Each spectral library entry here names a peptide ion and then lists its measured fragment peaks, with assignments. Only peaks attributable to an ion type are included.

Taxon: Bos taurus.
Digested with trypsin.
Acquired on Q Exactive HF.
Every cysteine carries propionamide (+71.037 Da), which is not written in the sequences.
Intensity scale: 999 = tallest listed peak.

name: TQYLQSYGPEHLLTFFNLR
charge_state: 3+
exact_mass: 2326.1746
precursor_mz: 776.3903
{"mz": 175.118, "i": 569} y1
{"mz": 212.104, "i": 233} b2-18
{"mz": 213.087, "i": 200} b2-17
{"mz": 230.113, "i": 999} b2
{"mz": 284.125, "i": 124} int GPE
{"mz": 288.201, "i": 207} y2
{"mz": 393.179, "i": 358} b3
{"mz": 722.390, "i": 186} y12^2
{"mz": 797.425, "i": 398} y6
{"mz": 803.927, "i": 161} y13^2
{"mz": 816.415, "i": 175} b14^2
{"mz": 847.440, "i": 215} y14^2
{"mz": 902.450, "i": 162} y15-18^2
{"mz": 902.958, "i": 467} y15-17^2
{"mz": 910.512, "i": 442} y7
{"mz": 911.481, "i": 296} y15^2
{"mz": 963.493, "i": 142} b16^2
{"mz": 967.999, "i": 489} y16^2
{"mz": 1023.592, "i": 336} y8
{"mz": 1049.539, "i": 458} y17^2
{"mz": 1386.743, "i": 196} y11
{"mz": 1443.771, "i": 236} y12
Probability correct: 90%